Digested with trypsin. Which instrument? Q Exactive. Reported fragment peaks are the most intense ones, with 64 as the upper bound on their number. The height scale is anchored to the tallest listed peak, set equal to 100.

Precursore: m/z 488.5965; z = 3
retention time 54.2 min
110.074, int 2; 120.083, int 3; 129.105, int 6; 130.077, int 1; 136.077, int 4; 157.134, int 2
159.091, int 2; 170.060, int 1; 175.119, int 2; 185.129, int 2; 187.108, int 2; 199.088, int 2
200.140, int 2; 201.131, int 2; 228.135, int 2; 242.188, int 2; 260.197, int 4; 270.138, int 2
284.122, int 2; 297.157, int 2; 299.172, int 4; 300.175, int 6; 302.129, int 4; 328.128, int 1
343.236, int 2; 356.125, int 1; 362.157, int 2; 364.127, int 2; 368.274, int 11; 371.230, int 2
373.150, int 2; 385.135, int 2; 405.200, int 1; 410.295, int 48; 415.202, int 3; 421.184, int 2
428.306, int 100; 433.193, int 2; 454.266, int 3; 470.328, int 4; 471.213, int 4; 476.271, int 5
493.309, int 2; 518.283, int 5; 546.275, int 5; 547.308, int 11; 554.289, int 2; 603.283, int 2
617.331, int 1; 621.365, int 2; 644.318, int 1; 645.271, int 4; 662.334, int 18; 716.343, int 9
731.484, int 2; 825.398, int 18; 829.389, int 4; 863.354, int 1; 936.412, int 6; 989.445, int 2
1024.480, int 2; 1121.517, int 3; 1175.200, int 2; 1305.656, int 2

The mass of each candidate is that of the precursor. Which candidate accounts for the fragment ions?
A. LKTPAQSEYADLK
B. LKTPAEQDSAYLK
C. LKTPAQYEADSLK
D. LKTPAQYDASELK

The peptide is LKTPAQYDASELK (D). Number of matched b and y ions: 5 for A, 4 for B, 6 for C and 8 for D.

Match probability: 99%
Ion assignments: 136.077 Imm-Y, 242.188 b2, 260.197 y2, 297.157 internal PAQ, 343.236 b3, 371.230 y3-H2O, 476.271 y4, 493.309 b5-H2O, 547.308 y5, 603.283 y11-NH3 2+, 621.365 b6-H2O, 644.318 y6-H2O, 662.334 y6, 825.398 y7, 1024.480 y9